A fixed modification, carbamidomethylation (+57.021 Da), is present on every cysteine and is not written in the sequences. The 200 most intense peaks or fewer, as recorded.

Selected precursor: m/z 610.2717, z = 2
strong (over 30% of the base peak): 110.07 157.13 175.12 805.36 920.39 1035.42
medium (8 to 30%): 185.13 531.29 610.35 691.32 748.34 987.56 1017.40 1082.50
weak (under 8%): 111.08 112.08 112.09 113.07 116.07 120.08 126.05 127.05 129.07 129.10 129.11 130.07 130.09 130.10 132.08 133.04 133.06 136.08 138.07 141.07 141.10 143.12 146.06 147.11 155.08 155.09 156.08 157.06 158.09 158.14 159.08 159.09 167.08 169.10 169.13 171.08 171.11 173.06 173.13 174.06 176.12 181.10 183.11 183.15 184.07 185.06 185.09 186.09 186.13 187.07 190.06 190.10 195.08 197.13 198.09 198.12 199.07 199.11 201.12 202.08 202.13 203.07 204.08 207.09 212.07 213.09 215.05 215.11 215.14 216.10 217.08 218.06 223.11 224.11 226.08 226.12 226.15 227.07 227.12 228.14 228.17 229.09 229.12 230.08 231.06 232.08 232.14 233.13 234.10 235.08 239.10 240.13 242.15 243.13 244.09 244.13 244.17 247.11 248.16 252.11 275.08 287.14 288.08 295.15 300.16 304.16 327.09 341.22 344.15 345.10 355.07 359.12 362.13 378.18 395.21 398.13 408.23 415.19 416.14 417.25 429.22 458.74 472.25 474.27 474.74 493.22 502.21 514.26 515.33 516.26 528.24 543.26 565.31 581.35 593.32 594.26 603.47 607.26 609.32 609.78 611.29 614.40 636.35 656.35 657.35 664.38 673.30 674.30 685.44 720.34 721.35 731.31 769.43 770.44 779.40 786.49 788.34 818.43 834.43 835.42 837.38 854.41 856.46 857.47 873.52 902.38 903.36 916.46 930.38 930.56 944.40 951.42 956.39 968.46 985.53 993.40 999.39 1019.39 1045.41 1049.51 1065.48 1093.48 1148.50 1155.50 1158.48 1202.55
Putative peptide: ALDDGGCGGLER
Confidence: near certain
Alternatives: none
Modifications: only the fixed ones; Elemental formula: C47H78N16O20S; Calculated mass: 1218.5299 Da; Error: -0.9 ppm; Bonds covered: 11 of 11; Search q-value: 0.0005; Observed mass: 1218.529 Da; Stretches of unproven order: none
Ion assignments:
157.13	a2
1035.42	y10
805.36	y8
920.39	y9
175.12	y1
185.13	b2
531.29	y5
748.34	y7
691.32	y6
1017.40	y10-H2O
229.12	LD internal
300.16	b3
158.14	a2 isotope
474.27	y4
231.06	DD internal
304.16	y2
201.12	LD-CO internal
158.09	y1-NH3
133.04	imm C(cam)
203.07	DD-CO internal
288.08	DDG internal
275.08	GGC internal
112.09	imm R-NH3
788.34	y8-NH3
186.13	b2 isotope
176.12	y1 isotope
287.14	y2-NH3
171.11	GL internal
345.10	DDGG internal
903.36	y9-NH3
417.25	y3
230.08	DGG internal
218.06	GC internal
1148.50	y11
514.26	y5-NH3
674.30	y6-NH3
173.06	DG internal
902.38	y9-H2O
143.12	GL-CO internal
215.14	LE-CO internal
228.14	GGL internal
731.31	y7-NH3
243.13	LE internal
415.19	b4
202.13	LD-CO internal isotope
190.06	GC-CO internal
129.11	imm R

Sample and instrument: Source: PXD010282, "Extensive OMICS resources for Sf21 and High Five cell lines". Species listed for the study: Spodoptera frugiperda and Trichoplusia ni. Experimental condition: strain: Sf21; material: cells; extract: tryptic peptides, high pH reversed-phase prefractionated; method: MaxQuant Andromeda peak list, HCD FTMS. The protease used was trypsin. Processing: isotope clusters collapsed and converted to charge 1; other peaks left as measured.